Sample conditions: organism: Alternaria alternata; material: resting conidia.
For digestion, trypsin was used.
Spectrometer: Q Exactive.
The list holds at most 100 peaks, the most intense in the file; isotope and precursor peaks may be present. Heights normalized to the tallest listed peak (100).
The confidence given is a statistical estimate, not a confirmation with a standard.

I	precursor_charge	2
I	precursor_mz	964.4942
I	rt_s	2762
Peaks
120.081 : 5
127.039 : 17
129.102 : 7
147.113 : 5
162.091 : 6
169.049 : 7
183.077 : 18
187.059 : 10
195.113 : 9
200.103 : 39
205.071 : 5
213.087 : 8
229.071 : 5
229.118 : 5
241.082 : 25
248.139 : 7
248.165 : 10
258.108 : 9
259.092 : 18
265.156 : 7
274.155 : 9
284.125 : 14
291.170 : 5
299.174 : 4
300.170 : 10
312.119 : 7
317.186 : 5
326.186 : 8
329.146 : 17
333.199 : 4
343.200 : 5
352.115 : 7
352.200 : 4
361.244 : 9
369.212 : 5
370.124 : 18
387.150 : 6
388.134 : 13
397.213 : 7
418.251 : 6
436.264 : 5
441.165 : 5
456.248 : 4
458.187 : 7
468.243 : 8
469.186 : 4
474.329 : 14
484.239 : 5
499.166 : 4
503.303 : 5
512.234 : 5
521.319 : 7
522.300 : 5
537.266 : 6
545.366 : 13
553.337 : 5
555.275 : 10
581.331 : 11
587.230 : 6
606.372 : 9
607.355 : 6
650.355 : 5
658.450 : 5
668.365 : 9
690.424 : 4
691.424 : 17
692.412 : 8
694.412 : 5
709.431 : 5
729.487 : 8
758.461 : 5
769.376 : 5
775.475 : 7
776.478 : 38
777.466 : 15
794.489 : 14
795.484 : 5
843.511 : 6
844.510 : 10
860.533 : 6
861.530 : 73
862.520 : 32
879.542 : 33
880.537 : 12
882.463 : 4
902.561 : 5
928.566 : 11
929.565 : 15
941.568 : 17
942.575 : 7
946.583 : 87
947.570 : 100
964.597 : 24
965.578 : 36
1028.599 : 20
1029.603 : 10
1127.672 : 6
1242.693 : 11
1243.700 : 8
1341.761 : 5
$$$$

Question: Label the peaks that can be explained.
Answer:
y1 +K 147.113
y3 +LT 361.244
y4 +L 474.329
y5 +A 545.366
y6 +L 658.450
y7 +A 729.487
y8 +D 844.510
y9 +P 941.568
y10 +S 1028.599
y11 +V 1127.672
y12 +D 1242.693
y13 +V 1341.761
b2 +AQ 200.103
b3 +E 329.146
b4 +E 458.187
b5 +E 587.230
y1-H2O 129.102
b2-NH3 183.077
b3-NH3 312.119
b4-NH3 441.165
PDA internal 284.125
EEE-H2O internal 370.124
QEE internal 387.150
EEE internal 388.134
PDALA internal 468.243
PDALAL internal 581.331
y9 isotope 942.575
y10 isotope 1029.603
y12 isotope 1243.700

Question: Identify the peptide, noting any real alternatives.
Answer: AQEEEVDVSPDALALLTK (confidence 0.99)

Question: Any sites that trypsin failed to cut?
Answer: Zero.

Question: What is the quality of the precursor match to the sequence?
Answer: Computed m/z 964.4966, giving -2.5 ppm error.